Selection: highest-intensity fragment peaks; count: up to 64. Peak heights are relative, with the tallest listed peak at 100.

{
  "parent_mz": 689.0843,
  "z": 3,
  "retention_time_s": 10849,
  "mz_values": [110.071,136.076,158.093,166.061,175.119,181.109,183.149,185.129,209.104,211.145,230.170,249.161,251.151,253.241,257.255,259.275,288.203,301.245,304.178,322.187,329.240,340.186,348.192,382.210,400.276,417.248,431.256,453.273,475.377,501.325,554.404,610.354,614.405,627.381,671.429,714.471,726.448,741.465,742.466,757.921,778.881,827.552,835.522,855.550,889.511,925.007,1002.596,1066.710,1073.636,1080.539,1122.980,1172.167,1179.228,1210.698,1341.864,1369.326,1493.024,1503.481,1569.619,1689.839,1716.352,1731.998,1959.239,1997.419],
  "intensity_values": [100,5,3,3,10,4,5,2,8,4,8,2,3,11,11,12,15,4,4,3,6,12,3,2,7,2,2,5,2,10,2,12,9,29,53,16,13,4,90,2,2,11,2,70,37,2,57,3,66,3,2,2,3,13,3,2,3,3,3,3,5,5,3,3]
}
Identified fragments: immonium H (110.071); immonium Y (136.076); y1-NH3 (158.093); y1 (175.119); internal HA-CO (181.109); internal PL-CO (183.149); internal AL (185.129); internal HA (209.104); internal PL (211.145); intact tag (230.170); internal LH (251.151); y2 (288.203); a1 (301.245); internal ALH (322.187); b1 (329.240); internal PLE (340.186); internal ALY (348.192); b2 (400.276); y3 (417.248); internal PLEI (453.273); b3 (501.325); y5-NH3 (610.354); b4 (614.405); y5 (627.381); b5 (671.429); a6 (714.471); y6 (726.448); b6 (742.466); a7 (827.552); b7 (855.550); y7 (889.511); y8 (1002.596); y9 (1073.636); y10 (1210.698)
Peptide call: (tmt)-VATLGALHALYVPLEIR (0.99)
Precursor error: +0.6 ppm | Intensity explained: 86% | Bond coverage: 15 of 16 | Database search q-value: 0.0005

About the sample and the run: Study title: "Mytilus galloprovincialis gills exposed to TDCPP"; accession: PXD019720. The biological source of the sample is Mytilus galloprovincialis. Recorded for this sample: run type: fraction series; material: gills; mixed conditions: control, solvent control (acetone) and TDCPP 10 µg/L at 7 and 28 days; extract: high pH reversed-phase peptide fraction; fraction: fraction 8. Peptides were generated by digestion with trypsin. The instrument used was LTQ Orbitrap Elite.